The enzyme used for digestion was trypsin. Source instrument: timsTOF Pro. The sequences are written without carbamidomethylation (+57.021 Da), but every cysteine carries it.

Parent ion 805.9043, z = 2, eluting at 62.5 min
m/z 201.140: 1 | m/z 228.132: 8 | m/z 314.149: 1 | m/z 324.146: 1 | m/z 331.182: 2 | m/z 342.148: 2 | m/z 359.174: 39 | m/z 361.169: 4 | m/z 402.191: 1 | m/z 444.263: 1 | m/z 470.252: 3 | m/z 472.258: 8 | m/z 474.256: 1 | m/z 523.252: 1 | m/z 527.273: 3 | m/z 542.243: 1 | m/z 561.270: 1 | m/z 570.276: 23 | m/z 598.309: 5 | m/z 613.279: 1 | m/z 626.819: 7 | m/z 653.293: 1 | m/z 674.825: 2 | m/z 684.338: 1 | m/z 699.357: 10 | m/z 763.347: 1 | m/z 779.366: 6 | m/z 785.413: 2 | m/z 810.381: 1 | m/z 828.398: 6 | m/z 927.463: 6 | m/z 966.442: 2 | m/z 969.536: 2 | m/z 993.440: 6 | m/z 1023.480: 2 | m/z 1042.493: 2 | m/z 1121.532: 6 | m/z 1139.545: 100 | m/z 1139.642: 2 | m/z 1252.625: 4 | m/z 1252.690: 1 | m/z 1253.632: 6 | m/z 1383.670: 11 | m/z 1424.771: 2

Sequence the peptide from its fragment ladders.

The uncharged mass of the precursor at m/z 805.9043 (2+) is 1609.794 Da.

y ions read from the C-terminal end; the starting point is water plus a proton (19.018):
y 470.252: +451.234 = a stretch of undetermined residues
y 527.273: +57.021 = G
y 598.309: +71.036 = A
y 699.357: +101.048 = T
y 828.398: +129.041 = E
y 927.463: +99.065 = V
y 1042.493: +115.030 = D
y 1139.545: +97.052 = P
y 1252.625: +113.080 = L/I
y 1383.670: +131.045 = M
MH+ - last y ion: 227.13 = a gap that could be A + R, or L/I + N, or Q + V

In the b series, reading runs from the N-terminus and begins at a proton (1.007):
b2 228.132: +227.125 = a gap that could be A + R, or L/I + N, or Q + V
b3 359.174: +131.042 = M
b4 472.258: +113.084 = L/I
b6 684.338: +212.080 = a gap that could be D + P

These singly charged ions give only part of the sequence: [227.125 Da]MLPDVETAG[451.234 Da]. L is written for L/I.

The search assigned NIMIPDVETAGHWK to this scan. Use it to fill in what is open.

The gap of 227.125 is NI, calculated 227.127.
The gap of 451.234 is HWK, calculated 451.233.
Peptide mass: 1609.792 Da (calculated).

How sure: confident, 99%
Annotated peaks: 228.132 is b2, 324.146 is int HW, 331.182 is a3, 342.148 is b3-NH3, 359.174 is b3, 444.263 is a4, 470.252 is y3, 472.258 is b4, 527.273 is y4, 542.243 is int PDVET, 561.270 is y10-H2O^2, 570.276 is y10^2, 598.309 is y5, 613.279 is int PDVETA, 626.819 is y11^2, 684.338 is b6, 699.357 is y6, 810.381 is y7-H2O, 828.398 is y7, 927.463 is y8, 1042.493 is y9, 1121.532 is y10-H2O, 1139.545 is y10, 1252.625 is y11, 1383.670 is y12